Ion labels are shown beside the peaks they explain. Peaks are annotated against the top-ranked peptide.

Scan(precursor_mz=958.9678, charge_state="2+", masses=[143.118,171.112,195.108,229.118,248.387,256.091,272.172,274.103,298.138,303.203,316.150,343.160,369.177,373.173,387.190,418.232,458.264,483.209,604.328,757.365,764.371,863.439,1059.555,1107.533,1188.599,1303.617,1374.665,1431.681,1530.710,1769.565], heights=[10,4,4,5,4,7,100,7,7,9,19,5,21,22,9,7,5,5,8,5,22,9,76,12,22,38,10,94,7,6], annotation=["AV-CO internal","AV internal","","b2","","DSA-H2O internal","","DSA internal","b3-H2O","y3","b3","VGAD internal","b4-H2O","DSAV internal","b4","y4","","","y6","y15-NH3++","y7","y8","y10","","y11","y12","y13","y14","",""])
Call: IDSAVGADEPVVC[Carbamidomethyl]SVN[Deamidated]GVK
Assignment confidence: 0.98
Runners-up: none in contention
Modified residues: carbamidomethylation on C13 and deamidation on N16
Elemental formula: C80H133N21O31S
Monoisotopic mass: 1915.9197 Da
Error: +0.7 ppm
Bond coverage: 13 of 18
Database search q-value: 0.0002
Protein: Uncharacterized protein LOC113504329 (LOC113504329, A0A7E5WNR9)
Residues: 920-938
Measured neutral mass: 1915.921 Da

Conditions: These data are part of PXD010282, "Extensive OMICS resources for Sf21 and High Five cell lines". Species in the dataset: Spodoptera frugiperda and Trichoplusia ni. Experimental condition: strain: High Five; material: cells; extract: tryptic peptides, high pH reversed-phase prefractionated; method: MaxQuant Andromeda peak list, HCD FTMS. Enzyme: trypsin. The software merged each recognised isotope cluster into one peak at charge 1.